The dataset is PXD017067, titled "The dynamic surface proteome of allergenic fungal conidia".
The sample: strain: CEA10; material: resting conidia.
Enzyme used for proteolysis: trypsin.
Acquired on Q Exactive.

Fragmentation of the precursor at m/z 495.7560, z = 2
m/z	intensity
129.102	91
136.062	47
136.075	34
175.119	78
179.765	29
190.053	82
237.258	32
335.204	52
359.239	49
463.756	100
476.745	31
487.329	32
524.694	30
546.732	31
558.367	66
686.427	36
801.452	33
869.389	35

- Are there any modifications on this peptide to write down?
  Yes. To be listed: acetylation on the N-terminus and oxidation on M1.

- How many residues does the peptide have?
  Its length is 8 residues.

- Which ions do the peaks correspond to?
  y1 +R: 175.119
y3 +LA: 359.239
y4 +K: 487.329
y5 +A: 558.367
y6 +Q: 686.427
y7 +D: 801.452
b1 +[+42.0106]-M[+15.9949]: 190.053
y6-NH3++: 335.204
precursor-CH4SO++: 463.756

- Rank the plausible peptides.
  [+42.0106]-M[+15.9949]DQAKLAR
P(correct): 99%

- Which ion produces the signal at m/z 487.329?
  At m/z 487.329 the ion is y4, which denotes the last 4 residues (KLAR), charge 1+.

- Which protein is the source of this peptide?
  Nascent polypeptide-associated complex subunit beta (egd1, Q4WCX4, Aspergillus fumigatus), residues 1 to 8; it is shared, with other genes numbering 1.

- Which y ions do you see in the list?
  y1, y3, y4, y5, y6 and y7.